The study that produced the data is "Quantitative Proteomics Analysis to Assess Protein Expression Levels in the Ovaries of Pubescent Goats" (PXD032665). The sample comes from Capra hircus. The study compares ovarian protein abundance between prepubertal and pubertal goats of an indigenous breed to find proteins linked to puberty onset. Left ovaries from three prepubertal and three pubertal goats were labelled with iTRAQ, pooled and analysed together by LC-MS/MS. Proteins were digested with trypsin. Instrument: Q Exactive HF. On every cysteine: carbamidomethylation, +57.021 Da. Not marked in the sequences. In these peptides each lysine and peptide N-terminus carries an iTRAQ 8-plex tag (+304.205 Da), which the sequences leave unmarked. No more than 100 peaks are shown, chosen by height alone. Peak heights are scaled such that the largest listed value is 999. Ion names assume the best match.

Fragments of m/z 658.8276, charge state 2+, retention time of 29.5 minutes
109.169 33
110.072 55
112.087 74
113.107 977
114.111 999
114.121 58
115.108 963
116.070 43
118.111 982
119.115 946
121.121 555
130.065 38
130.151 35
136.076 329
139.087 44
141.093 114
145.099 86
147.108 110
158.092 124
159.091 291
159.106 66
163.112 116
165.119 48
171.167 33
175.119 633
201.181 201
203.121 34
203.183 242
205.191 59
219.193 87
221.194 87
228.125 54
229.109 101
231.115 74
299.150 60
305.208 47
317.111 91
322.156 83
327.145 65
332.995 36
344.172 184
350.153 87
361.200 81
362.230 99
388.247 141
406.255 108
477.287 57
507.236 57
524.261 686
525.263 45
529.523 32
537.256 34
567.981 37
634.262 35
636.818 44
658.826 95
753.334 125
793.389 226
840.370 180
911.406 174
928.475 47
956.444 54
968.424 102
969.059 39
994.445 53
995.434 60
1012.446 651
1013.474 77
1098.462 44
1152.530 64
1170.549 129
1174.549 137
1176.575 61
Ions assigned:
m/z 114.111: reporter
m/z 118.111: reporter
m/z 113.107: reporter
m/z 115.108: reporter
m/z 119.115: reporter
m/z 524.261: y3
m/z 175.119: y1
m/z 121.121: reporter
m/z 136.076: Imm-Y
m/z 159.091: Imm-W
m/z 793.389: b6
m/z 344.172: y2-NH3
m/z 840.370: y7
m/z 911.406: y8
m/z 753.334: y6
m/z 158.092: y1-NH3
m/z 406.255: b1
m/z 658.826: precursor²⁺
m/z 317.111: int. SGGD
m/z 350.153: int. YW
m/z 322.156: int. YW-CO
m/z 361.200: y2
m/z 112.087: Imm-R-NH3
m/z 114.121: reporter
m/z 507.236: y3-NH3
m/z 956.444: b7
m/z 525.263: y3 M+1
Sequence: TASGGDYWR
Posterior probability: 98%
Modified residues: only the fixed ones
Precursor error: -4.3 ppm
Intensity explained: 70%
Backbone bonds with an ion: 6 of 8
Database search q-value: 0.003
Observed mass: 1315.641 Da